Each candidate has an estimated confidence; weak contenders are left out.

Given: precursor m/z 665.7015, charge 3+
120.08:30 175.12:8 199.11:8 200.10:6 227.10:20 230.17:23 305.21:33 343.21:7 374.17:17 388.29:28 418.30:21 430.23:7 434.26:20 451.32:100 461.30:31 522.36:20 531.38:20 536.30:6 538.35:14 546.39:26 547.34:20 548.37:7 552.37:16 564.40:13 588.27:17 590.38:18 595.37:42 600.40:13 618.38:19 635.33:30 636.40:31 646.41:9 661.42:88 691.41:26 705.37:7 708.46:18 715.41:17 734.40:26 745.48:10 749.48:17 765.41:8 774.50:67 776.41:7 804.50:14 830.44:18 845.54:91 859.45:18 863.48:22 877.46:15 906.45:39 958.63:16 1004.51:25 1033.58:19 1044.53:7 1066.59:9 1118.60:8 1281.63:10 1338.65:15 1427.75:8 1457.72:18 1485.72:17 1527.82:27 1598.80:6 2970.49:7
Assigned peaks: [(175.12, "y1 +R"), (343.21, "y3 +PA"), (715.41, "y7"), (830.44, "y8 +D"), (1044.53, "y10 +DV"), (418.30, "b1 +[TMTpro]-I"), (531.38, "b2 +L"), (691.41, "b3 +C[Carbamidomethyl]"), (804.50, "b4 +L"), (1066.59, "b6 +FD"), (120.08, "Imm-F"), (305.21, "tag ion")]
Likeliest peptide: [TMTpro]-ILC[Carbamidomethyl]LFDVDGTLTPAR
P(correct): 90%
Lower-ranked matches: nothing close
Modifications: a TMTpro tag on the N-terminus and carbamidomethylation on C3; Formula: C83[13C]7H148N20[15N]2O26S; Calculated mass: 1994.0831 Da; Mass error: -0.2 ppm; Matched intensity: 15%; Bonds covered: 10 of 14; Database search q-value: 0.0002; Measured neutral mass: 1994.083 Da

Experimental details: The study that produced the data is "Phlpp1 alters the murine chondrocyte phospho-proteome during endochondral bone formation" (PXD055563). The sample is from Mus musculus. Recorded for this sample: material: chondrocytes; extract: total protein (unenriched); fraction: 08. Protein cleavage by trypsin. Note that the instrument was Orbitrap Fusion Lumos.